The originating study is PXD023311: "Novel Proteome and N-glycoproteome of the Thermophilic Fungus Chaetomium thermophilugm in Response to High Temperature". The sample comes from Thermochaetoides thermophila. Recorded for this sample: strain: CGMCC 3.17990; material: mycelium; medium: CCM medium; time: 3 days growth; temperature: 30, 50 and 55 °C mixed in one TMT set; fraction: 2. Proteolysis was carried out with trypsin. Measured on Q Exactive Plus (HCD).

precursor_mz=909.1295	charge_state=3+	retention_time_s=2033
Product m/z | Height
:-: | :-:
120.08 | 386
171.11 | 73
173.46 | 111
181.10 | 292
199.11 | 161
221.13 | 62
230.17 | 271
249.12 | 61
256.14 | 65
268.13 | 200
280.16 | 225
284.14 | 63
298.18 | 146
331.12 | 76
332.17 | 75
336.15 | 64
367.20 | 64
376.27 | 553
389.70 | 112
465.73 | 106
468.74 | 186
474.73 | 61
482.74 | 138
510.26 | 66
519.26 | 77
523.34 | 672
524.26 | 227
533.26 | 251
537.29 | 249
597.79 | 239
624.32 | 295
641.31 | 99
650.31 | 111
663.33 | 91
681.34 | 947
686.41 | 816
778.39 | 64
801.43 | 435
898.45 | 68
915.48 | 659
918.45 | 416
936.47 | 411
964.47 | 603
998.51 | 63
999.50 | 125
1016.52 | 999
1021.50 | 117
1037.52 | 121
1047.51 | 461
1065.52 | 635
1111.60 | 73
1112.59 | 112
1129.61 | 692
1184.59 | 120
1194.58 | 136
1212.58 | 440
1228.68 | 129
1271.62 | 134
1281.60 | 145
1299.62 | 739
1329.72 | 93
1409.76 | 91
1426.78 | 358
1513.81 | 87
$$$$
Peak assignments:
* 1016.52 = y6
* 681.34 = b5
* 686.41 = y3
* 1299.62 = b10
* 1129.61 = y7
* 523.34 = y2
* 915.48 = y5
* 1065.52 = b8
* 964.47 = b7
* 376.27 = y1
* 1047.51 = b8-H2O
* 1212.58 = b9
* 801.43 = y4
* 936.47 = a7
* 120.08 = Imm-F
* 1426.78 = y10
* 624.32 = b4
* 181.10 = PT-H2O internal
* 230.17 = whole tag
* 537.29 = b3
* 280.16 = PTV-H2O internal
* 199.11 = PT internal
* 298.18 = PTV internal
* 1281.60 = b10-H2O
* 1194.58 = b9-H2O
* 1271.62 = a10
* 1228.68 = y8
* 999.50 = y6-NH3
* 1037.52 = a8
* 1184.59 = a9
* 1112.59 = y7-NH3
* 1329.72 = y9
* 1409.76 = y10-NH3
* 663.33 = b5-H2O
* 1513.81 = y11
* 331.12 = TND internal
* 1111.60 = y7-H2O
* 171.11 = PT-CO internal
* 898.45 = y5-NH3
* 256.14 = PW-CO internal
* 336.15 = TFS internal
* 778.39 = b6
* 998.51 = y6-H2O
* 284.14 = PW internal
* 221.13 = TF-CO internal
* 249.12 = TF internal
Proposed sequence: [TMT6plex]-SGYSGPWTFSPTVLTNDYFK[TMT6plex] (prob. 0.99)
Explained intensity: 84% | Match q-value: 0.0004 | Source protein: Peroxidase (CTHT_0054130, G0SBM7) | Protein's organism: Chaetomium thermophilum | Precursor neutral mass: 2724.367 Da | Order not fixed by the main ion series: S1-Y3